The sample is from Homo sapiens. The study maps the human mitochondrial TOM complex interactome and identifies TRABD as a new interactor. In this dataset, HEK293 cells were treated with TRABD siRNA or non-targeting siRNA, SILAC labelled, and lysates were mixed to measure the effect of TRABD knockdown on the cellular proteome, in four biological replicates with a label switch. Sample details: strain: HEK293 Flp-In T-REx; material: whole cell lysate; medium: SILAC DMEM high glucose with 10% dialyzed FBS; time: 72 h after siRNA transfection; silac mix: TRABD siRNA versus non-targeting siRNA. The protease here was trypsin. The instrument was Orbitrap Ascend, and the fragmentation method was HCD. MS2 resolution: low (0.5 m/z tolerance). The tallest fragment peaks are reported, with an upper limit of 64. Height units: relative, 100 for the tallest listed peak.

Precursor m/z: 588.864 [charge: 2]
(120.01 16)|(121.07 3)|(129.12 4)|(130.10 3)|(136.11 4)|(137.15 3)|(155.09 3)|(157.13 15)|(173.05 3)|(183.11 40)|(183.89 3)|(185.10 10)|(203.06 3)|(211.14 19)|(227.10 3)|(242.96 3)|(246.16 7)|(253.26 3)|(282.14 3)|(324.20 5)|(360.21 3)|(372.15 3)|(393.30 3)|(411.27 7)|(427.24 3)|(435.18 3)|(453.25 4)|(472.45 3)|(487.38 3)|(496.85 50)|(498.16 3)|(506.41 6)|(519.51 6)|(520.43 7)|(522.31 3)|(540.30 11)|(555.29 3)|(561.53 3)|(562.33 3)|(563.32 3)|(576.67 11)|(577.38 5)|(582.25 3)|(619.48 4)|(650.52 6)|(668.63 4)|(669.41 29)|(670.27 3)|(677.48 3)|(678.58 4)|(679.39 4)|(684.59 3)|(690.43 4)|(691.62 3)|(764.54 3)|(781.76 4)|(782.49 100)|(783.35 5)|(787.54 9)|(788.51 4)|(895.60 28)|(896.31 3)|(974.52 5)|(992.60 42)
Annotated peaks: 411.27 is y3; 540.30 is y4; 669.41 is y5; 782.49 is y6; 895.60 is y7; 992.60 is y8; 496.85 is y8^2; 282.14 is b3; 393.30 is y3-H2O; 522.31 is y4-H2O; 764.54 is y6-H2O; 619.48 is b6-H2O; 157.13 is a2; 185.10 is y1 or b2; 670.27 is y5+i; 783.35 is y6+i
Interpretation: ALPILEELLR(+10) (99%)
PTMs: a heavy SILAC label on R10; Molecular formula: C48[13C]6H95N9[15N]4O15; Cleavages seen: 6 of 9; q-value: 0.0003; From protein: Protein O-mannosyl-transferase TMTC3 (TMTC3, Q6ZXV5); Precursor neutral mass: 1175.713 Da